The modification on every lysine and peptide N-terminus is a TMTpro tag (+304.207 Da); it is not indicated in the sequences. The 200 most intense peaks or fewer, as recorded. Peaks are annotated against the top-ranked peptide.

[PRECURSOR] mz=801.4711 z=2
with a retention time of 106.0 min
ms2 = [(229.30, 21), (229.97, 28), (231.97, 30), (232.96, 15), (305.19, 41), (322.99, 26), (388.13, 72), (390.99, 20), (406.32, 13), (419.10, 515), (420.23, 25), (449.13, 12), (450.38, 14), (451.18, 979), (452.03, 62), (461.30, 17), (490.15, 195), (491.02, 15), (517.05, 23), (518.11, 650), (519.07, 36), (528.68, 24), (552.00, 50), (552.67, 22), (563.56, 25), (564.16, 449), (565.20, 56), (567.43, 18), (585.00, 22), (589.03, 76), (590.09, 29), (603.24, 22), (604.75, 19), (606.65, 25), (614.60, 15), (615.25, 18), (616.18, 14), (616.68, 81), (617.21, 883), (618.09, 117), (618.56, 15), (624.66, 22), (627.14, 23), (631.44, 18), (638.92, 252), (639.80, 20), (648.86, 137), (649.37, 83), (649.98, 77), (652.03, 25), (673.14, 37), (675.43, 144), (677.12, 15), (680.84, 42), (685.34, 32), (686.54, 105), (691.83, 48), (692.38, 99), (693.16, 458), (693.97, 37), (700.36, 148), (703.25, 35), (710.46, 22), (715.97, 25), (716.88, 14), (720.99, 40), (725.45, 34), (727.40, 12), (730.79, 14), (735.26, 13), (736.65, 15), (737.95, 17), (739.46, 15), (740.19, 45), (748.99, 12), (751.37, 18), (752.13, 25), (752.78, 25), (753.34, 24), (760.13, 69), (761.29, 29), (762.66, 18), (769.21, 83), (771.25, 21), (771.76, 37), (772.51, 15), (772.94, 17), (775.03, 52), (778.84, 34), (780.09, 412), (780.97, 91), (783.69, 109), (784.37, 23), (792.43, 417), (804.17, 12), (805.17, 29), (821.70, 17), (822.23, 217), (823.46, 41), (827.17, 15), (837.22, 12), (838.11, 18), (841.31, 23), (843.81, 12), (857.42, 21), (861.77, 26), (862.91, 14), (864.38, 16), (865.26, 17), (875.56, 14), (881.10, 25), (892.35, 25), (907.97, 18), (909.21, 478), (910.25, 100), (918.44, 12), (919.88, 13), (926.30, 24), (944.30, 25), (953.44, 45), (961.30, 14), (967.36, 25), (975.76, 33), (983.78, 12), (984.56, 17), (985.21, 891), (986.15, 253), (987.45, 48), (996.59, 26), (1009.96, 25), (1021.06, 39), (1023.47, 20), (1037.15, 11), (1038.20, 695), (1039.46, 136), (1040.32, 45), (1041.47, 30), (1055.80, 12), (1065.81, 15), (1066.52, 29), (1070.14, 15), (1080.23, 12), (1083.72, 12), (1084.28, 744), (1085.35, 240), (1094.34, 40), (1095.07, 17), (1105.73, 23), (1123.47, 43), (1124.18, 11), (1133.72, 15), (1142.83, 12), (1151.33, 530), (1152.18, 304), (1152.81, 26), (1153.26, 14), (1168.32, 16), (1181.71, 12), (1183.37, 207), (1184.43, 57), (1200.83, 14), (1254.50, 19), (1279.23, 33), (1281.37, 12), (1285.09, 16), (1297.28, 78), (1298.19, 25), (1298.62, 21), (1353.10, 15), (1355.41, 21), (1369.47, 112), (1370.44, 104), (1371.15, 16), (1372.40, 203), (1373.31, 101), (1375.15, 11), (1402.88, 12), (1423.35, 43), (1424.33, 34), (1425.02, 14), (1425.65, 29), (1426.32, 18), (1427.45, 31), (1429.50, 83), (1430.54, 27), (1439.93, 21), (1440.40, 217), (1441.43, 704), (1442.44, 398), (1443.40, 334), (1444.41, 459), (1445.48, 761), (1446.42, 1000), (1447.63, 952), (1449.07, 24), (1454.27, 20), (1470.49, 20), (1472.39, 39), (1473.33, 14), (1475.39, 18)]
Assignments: 451.18 [y1+] | 985.21 [y5+] | 617.21 [b3+] | 1084.28 [y6+] | 1038.20 [b6+] | 518.11 [b2+] | 1151.33 [b7+] | 419.10 [b1+] | 909.21 [b5+] | 693.16 [y3+] | 564.16 [y2+] | 792.43 [p-H2O++] | 780.09 [b4+] | 1152.18 [b7+ isotope] | 986.15 [y5+ isotope] | 1085.35 [y6+ isotope] | 822.23 [y4+] | 1183.37 [y7+] | 490.15 [a2+] | 618.09 [b3+ isotope] | 910.25 [b5+ isotope] | 780.97 [b4+ isotope] | 452.03 [y1+ isotope] | 1184.43 [y7+ isotope] | 565.20 [y2+ isotope] | 693.97 [y3+ isotope] | 519.07 [b2+ isotope] | 805.17 [y4-NH3+] | 420.23 [b1+ isotope] | 967.36 [y5-H2O+]
Peptide: NVVYEEIK
Estimated probability: 99%
Mods: only the fixed ones; Theoretical neutral mass: 1600.9322 Da; Precursor error: -2.8 ppm; Matched intensity: 49%; Backbone bonds with an ion: 7 of 7; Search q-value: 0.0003

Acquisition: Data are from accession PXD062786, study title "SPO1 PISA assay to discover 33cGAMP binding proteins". The analysed material came from Bacillus phage SPO1. Sample conditions: material: phage-infected cell lysate; extract: soluble protein after heat treatment (PISA); multiplexed conditions: buffer control, 3′3′-cGAMP 200 µM, 3′3′-cGG 200 µM; heat gradient 48–58 °C. Digestion: trypsin. Recorded with CID fragmentation (instrument: Orbitrap Eclipse). The fragment scans are low resolution (about ±0.5 m/z).